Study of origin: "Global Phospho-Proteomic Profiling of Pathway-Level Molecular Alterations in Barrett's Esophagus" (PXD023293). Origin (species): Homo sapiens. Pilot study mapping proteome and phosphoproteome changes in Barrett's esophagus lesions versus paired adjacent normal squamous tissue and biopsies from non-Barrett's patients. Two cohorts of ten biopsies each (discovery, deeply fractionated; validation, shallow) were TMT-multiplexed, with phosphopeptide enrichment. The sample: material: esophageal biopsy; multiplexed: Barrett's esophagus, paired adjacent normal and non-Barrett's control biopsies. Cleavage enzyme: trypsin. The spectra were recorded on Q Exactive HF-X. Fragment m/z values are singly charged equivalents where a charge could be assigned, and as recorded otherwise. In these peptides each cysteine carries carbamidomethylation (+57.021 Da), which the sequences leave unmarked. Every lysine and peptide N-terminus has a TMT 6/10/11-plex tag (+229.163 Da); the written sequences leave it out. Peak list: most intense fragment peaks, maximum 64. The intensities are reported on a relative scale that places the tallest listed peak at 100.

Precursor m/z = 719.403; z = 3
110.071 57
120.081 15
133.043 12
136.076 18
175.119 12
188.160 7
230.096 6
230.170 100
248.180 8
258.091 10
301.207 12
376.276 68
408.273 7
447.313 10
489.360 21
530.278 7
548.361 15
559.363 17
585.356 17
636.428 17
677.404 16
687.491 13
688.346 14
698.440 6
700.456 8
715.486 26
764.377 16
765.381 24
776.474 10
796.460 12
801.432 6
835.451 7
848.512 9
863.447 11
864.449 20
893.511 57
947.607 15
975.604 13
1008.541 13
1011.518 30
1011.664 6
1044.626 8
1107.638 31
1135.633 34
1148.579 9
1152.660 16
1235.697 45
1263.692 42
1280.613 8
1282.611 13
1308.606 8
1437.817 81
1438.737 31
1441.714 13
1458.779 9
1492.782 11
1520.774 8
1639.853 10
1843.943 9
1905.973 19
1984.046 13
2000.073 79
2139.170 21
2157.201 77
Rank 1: AGKPYCQPCFLK (confidence 99%)
Modifications: only the fixed ones | Cleavages seen: 9 of 11 | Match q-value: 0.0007 | Protein match: Transforming growth factor beta-1-induced transcript 1 protein (TGFB1I1, O43294) | Protein positions: 447-458 | Organism: Homo sapiens | Order not shown by the fragments: G2-K3, P4-Y5
Annotation: 376.276 (y1), 489.360 (y2), 636.428 (y3), 796.460 (y4), 893.511 (y5), 1441.714 (y9), 301.207 (b1), 715.486 (b3), 975.604 (b5), 1135.633 (b6), 1263.692 (b7), 1520.774 (b9), 687.491 (a3), 947.607 (a5), 1107.638 (a6), 1235.697 (a7), 1492.782 (a9), 120.081 (imm F), 133.043 (imm C(cam)), 136.076 (imm Y), 230.170 (whole tag)